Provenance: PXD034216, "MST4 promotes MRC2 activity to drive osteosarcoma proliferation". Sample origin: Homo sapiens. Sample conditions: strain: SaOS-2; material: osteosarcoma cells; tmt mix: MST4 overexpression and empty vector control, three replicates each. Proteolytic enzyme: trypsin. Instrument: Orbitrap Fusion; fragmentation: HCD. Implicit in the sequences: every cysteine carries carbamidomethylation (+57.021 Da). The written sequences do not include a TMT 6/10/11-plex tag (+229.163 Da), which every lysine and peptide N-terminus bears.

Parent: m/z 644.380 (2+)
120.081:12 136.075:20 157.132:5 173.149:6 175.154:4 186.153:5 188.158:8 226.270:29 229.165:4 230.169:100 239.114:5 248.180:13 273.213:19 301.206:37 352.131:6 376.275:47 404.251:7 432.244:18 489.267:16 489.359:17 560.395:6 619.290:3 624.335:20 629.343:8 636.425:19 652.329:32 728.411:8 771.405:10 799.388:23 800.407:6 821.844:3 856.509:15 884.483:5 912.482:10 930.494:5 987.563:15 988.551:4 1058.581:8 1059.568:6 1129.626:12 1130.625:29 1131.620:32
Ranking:
1. AMGYFLK 0.99
PTMs: only the fixed ones
Elemental formula: C56[13C]8H100N10[15N]2O13S
Calculated monoisotopic mass: 1286.7463 Da
From protein: Lipopolysaccharide-responsive and beige-like anchor protein (LRBA, P50851)
Organism: Homo sapiens
Measured neutral mass: 1286.745 Da
Residues the ladder does not order: none
Interpreted peaks: 376.275 is y1+; 489.359 is y2+; 636.425 is y3+; 856.509 is y5+; 301.206 is b1+; 432.244 is b2+; 489.267 is b3+; 652.329 is b4+; 912.482 is b6+; 273.213 is a1+; 404.251 is a2+; 624.335 is a4+; 884.483 is a6+; 352.131 is int. MGY; 120.081 is Imm-F; 136.075 is Imm-Y; 230.169 is whole tag